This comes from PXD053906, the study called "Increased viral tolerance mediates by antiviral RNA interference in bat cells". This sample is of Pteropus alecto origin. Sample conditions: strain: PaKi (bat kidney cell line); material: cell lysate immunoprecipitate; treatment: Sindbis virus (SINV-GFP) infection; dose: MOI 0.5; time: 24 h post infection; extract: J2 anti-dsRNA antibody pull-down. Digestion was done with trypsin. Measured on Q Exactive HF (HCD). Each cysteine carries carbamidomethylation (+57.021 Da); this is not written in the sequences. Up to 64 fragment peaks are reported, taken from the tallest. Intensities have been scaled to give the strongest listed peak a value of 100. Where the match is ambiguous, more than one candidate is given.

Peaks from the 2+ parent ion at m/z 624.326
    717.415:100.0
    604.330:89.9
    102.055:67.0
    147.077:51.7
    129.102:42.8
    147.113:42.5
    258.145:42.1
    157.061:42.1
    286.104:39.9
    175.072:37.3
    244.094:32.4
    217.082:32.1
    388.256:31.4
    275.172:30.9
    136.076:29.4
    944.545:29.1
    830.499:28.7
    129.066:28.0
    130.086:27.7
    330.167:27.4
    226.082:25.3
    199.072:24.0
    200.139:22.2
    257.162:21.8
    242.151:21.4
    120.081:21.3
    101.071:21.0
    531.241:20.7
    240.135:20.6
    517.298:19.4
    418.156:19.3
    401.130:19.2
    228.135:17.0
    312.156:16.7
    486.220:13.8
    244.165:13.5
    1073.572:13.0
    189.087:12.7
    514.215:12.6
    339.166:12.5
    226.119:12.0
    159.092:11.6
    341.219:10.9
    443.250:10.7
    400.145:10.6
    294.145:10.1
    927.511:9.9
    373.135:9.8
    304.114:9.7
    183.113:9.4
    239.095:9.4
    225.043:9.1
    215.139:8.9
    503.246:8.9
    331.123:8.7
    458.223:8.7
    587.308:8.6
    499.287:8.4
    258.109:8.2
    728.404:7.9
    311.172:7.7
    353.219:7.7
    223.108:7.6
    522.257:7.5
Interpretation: SSENLLSELQK - 99%
Mods: none
Elemental formula: C52H90N14O21
Theoretical neutral mass: 1246.6405 Da
Cleavages seen: 9 of 10
Source protein: Unconventional myosin-VI (PAL_GLEAN10025233, L5JPR7)
Position in protein: 905-915
Species: Pteropus alecto
Measured neutral mass: 1246.637 Da
Residues the ladder does not order: none
Peak identities:
    717.415:100.0 y6
    604.330:89.9 y5
    102.055:67.0 imm E
    147.077:51.7 a2
    129.102:42.8 y1-H2O
    147.113:42.5 y1
    258.145:42.1 y2-NH3
    157.061:42.1 b2-H2O
    286.104:39.9 b3-H2O
    175.072:37.3 b2
    244.094:32.4 EN internal
    217.082:32.1 SE internal
    388.256:31.4 y3
    275.172:30.9 y2
    136.076:29.4 unknown
    944.545:29.1 y8
    830.499:28.7 y7
    129.066:28.0 unknown
    130.086:27.7 y1-NH3
    330.167:27.4 LSE internal
    226.082:25.3 EN-H2O internal
    199.072:24.0 SE-H2O internal
    200.139:22.2 NL-CO internal
    257.162:21.8 y2-H2O
    242.151:21.4 LQ internal
    120.081:21.3 unknown
    101.071:21.0 imm Q
    531.241:20.7 b5
    240.135:20.6 unknown
    517.298:19.4 y4
    418.156:19.3 b4
    401.130:19.2 b4-NH3
    228.135:17.0 NL internal
    312.156:16.7 LSE-H2O internal
    486.220:13.8 unknown
    244.165:13.5 unknown
    1073.572:13.0 unknown
    189.087:12.7 SE-CO internal
    514.215:12.6 b5-NH3
    339.166:12.5 unknown
    226.119:12.0 unknown
    159.092:11.6 unknown
    341.219:10.9 NLL internal
    443.250:10.7 LLSE internal
    400.145:10.6 b4-H2O
    294.145:10.1 unknown
    927.511:9.9 y8-NH3
    373.135:9.8 unknown
    304.114:9.7 b3
    183.113:9.4 unknown
    239.095:9.4 unknown
    225.043:9.1 unknown
    215.139:8.9 unknown
    503.246:8.9 a5
    331.123:8.7 SEN internal
    458.223:8.7 SELQ internal
    587.308:8.6 y5-NH3
    499.287:8.4 y4-H2O
    258.109:8.2 unknown
    728.404:7.9 unknown
    311.172:7.7 unknown
    353.219:7.7 unknown
    223.108:7.6 unknown
    522.257:7.5 unknown